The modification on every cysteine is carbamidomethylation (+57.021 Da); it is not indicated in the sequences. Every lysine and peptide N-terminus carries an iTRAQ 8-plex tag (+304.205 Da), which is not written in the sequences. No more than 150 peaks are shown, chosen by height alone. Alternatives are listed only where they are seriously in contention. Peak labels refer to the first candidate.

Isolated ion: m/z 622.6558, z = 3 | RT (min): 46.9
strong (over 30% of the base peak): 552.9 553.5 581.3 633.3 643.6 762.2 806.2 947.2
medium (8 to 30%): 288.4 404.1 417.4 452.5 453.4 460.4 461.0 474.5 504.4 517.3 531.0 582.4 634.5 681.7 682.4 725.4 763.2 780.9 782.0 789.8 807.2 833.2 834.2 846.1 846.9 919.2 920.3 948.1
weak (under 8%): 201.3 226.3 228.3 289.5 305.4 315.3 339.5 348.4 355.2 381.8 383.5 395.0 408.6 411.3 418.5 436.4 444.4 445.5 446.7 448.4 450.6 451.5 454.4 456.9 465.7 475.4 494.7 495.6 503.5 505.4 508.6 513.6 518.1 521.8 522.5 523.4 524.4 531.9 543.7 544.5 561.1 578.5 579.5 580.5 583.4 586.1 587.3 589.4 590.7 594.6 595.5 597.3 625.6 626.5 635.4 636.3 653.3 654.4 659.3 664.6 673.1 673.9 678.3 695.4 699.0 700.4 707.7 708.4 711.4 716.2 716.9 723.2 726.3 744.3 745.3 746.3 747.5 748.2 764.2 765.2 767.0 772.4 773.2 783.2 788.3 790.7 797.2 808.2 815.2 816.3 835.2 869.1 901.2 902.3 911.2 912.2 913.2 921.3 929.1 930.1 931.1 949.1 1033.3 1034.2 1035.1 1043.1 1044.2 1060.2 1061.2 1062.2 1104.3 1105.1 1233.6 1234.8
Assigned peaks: 633.3 -> y5, 762.2 -> y6 +E, 833.2 -> y7 +A, 417.4 -> y7++, 947.2 -> y8 +N, 474.5 -> y8++, 531.0 -> y9++ +I, 643.6 -> y11++ +PQ, 707.7 -> y12++ +E, 581.3 -> b2 +FE, 806.2 -> b4 +PQ, 919.2 -> b5 +I, 460.4 -> b5++, 517.3 -> b6++ +N, 552.9 -> b7++ +A, 681.7 -> b9++ +EE, 725.4 -> b10++ +S, 789.8 -> b11++ +E, 846.9 -> b12++ +I, 780.9 -> b11-H2O++, 582.4 -> b2 isotope, 763.2 -> y6 isotope, 807.2 -> b4 isotope, 834.2 -> y7 isotope, 920.3 -> b5 isotope, 948.1 -> y8 isotope
What it could be:
* FEPQINAEESEIR (near certain, 99%)
PTMs: only the fixed ones
Monoisotopic mass: 1864.9474 Da
Precursor error: -1.0 ppm
Bond coverage: 11 of 12
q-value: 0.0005
Protein: Glycerol kinase (Gk, Q63060)
Protein positions: 493-505
Precursor neutral mass: 1864.946 Da
Stretches of unproven order: P3-Q4

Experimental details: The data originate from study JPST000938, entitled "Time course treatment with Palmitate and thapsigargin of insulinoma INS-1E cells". Taxonomy: Rattus rattus. The sample: material: INS-1E insulinoma cells; strain: INS-1E. Digestion: trypsin. The mass spectrometer used was LTQ Orbitrap Velos, with CID as the fragmentation method. The fragment scans are low resolution (about ±0.5 m/z).